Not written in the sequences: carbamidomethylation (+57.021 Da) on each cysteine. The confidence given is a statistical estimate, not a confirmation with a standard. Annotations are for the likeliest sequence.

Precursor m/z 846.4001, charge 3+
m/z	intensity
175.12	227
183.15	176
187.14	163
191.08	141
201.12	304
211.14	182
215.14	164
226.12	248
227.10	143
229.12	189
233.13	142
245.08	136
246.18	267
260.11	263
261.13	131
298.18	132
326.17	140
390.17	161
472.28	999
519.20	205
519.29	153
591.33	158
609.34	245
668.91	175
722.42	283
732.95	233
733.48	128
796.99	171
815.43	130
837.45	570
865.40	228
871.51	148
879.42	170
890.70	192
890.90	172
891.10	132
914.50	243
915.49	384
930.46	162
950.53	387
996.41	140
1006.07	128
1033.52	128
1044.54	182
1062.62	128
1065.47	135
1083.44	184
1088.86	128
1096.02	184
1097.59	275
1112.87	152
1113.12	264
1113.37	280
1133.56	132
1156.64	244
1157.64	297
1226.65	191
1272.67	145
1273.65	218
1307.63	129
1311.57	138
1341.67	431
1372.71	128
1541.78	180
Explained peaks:
ion	m/z
a2	191.08
y2	246.18
PEV internal	326.17
PYE internal	390.17
y4	472.28
y5-H2O	591.33
y5	609.34
y6	722.42
y7	837.45
y8	950.53
b8	996.41
b9	1083.44
y18^2	1096.02
y9	1097.59
y10	1226.65
b11	1311.57
y11	1341.67
y13	1541.78
Possible identities:
* SMKPYEEMSIDEFLDLHPEVK [very strong]
Modifications: none; Elemental formula: C113H173N25O37S2; Monoisotopic mass: 2536.1866 Da; Precursor mass error: -3.2 ppm; Bond coverage: 12 of 20; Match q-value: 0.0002; Precursor neutral mass: 2536.178 Da; Residues the ladder does not order: S1-K3, P4-M8, P18-E19, V20-K21

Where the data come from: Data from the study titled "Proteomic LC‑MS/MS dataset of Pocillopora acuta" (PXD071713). The sample was obtained from Pocillopora acuta. Sample details: material: whole larvae (pool of 10); time: stage 4 settler. Cleaved with trypsin. MS2 spectra: HCD, acquired on Q Exactive HF.